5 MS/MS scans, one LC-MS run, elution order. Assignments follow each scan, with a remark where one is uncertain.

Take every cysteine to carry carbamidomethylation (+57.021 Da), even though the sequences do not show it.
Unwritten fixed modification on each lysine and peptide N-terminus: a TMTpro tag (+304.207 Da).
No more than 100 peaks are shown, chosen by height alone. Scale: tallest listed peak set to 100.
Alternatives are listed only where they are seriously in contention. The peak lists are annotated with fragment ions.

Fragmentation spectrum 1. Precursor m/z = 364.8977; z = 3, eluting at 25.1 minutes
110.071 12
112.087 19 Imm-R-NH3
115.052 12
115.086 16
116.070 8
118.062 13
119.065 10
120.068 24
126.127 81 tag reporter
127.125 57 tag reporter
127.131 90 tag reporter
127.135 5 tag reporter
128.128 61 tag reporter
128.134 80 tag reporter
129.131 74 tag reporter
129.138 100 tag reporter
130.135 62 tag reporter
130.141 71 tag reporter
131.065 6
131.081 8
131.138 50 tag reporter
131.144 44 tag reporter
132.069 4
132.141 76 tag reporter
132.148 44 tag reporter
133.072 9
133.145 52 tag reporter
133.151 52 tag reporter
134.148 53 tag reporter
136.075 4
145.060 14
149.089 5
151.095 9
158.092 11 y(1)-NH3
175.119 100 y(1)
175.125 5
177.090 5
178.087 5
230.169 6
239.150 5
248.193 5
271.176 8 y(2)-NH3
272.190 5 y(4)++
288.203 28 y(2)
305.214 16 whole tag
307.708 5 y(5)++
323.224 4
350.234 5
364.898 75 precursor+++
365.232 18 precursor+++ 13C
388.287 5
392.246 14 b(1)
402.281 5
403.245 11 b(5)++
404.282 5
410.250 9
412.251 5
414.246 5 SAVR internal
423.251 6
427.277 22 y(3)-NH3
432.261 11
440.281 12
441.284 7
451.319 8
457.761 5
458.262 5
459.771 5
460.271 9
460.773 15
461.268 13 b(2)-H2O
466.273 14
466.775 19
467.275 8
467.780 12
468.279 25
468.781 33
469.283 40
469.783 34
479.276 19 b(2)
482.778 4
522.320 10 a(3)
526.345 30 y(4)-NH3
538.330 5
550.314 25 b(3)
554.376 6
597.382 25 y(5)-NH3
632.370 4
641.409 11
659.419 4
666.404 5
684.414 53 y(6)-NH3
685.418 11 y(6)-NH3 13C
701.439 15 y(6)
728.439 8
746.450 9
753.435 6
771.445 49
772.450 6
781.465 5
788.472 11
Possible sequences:
1. SSAVRLR, moderate, 70%
Neutral mass: 1091.671 Da

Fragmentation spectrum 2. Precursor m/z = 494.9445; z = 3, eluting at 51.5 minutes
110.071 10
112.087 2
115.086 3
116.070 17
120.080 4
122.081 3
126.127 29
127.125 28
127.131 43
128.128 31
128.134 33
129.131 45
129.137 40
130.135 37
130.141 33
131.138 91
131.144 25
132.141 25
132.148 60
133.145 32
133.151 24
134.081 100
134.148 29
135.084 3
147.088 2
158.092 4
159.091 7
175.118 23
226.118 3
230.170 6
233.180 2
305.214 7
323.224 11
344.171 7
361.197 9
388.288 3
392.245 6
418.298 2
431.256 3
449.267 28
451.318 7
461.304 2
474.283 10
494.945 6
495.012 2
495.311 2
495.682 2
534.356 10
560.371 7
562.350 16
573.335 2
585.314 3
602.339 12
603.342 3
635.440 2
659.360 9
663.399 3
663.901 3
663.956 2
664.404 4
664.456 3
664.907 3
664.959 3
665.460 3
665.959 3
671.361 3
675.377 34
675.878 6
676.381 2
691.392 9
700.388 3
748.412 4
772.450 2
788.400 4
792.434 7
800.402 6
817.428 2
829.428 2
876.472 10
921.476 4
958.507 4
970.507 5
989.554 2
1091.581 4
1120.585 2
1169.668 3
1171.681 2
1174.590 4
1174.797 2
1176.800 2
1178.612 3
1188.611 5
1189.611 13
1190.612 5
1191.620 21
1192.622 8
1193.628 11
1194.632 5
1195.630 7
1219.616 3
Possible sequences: no peptide assigned
Neutral mass: 1481.812 Da

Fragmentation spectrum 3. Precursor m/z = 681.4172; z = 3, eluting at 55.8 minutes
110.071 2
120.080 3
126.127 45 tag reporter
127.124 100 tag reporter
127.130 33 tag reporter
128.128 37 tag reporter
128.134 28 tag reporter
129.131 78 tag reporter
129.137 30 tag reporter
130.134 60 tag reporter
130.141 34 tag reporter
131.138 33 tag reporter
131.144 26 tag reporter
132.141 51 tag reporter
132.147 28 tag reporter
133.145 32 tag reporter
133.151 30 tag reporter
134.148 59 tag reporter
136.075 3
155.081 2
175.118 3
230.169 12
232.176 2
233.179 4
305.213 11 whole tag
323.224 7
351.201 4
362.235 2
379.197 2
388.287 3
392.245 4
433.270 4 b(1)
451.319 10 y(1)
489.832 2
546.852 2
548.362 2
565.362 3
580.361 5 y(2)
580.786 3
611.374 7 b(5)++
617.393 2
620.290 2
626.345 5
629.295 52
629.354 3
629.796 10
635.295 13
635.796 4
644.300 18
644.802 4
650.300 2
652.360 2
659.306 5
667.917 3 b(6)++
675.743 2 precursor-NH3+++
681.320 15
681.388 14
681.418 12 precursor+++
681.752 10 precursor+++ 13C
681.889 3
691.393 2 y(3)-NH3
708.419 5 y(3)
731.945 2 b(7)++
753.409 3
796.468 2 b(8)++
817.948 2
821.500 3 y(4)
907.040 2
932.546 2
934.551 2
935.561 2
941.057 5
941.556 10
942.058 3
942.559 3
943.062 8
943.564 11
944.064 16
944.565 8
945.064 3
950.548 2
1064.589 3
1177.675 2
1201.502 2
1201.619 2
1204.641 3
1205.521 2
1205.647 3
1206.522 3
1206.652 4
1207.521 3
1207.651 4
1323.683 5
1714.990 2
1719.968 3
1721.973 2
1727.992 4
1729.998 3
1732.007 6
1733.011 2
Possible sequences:
1. QLEKNLQEK, very low, 25%
Neutral mass: 2041.230 Da

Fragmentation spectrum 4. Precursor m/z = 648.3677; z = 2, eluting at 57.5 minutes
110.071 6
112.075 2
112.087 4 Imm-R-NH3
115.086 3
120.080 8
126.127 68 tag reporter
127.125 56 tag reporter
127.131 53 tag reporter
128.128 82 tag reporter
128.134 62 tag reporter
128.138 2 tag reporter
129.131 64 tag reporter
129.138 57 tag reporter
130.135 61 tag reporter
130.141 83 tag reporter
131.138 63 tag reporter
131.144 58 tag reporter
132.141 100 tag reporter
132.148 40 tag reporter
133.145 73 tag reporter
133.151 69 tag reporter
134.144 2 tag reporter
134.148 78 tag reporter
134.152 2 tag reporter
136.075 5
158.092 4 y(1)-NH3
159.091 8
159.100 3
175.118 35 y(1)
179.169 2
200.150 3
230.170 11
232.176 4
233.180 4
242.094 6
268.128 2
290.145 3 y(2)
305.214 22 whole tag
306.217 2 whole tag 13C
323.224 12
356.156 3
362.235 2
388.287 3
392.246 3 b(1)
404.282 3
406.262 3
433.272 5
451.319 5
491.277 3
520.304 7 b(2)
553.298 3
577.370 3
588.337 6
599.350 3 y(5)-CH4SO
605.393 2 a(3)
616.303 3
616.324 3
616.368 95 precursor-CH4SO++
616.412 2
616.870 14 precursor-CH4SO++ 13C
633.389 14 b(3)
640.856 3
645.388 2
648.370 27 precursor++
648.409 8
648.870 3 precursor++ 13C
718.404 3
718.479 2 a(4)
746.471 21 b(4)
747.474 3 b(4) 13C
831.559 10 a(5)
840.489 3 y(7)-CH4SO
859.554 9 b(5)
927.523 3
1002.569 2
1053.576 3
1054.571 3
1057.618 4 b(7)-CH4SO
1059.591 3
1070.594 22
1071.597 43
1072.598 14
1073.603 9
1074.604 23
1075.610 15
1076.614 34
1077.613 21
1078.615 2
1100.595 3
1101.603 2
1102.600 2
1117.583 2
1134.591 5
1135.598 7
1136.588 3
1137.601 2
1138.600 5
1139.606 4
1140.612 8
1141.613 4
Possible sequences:
1. SQLLIM[+15.9949]DR, high, 85%
PTMs: oxidation on M6; Error: -2.4 ppm; Cleavages seen: 7 of 7; Neutral mass: 1294.721 Da

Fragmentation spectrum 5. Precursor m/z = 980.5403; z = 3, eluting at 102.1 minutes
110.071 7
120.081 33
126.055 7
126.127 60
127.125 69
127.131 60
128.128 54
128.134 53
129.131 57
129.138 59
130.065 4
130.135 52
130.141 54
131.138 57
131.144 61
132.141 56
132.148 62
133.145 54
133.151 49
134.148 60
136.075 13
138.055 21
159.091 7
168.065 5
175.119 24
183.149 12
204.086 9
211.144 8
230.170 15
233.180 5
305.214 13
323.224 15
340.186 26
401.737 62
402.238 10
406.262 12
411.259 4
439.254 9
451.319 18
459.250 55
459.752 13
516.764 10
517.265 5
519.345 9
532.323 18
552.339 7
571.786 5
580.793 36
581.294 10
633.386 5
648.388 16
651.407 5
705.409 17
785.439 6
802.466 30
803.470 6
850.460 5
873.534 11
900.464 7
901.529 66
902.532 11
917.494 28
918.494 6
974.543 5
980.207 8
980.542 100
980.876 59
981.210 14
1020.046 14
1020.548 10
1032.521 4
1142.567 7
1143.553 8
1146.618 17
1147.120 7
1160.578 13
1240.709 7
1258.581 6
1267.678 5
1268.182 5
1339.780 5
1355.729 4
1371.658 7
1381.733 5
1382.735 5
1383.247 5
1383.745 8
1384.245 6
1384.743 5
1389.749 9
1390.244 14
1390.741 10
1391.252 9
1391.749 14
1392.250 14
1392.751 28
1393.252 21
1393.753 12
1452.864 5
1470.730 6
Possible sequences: unknown
Neutral mass: 2938.599 Da

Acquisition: The analysed material came from Homo sapiens. Cleaved with trypsin. The measurements used Orbitrap Exploris 480 as the mass spectrometer and HCD for fragmentation.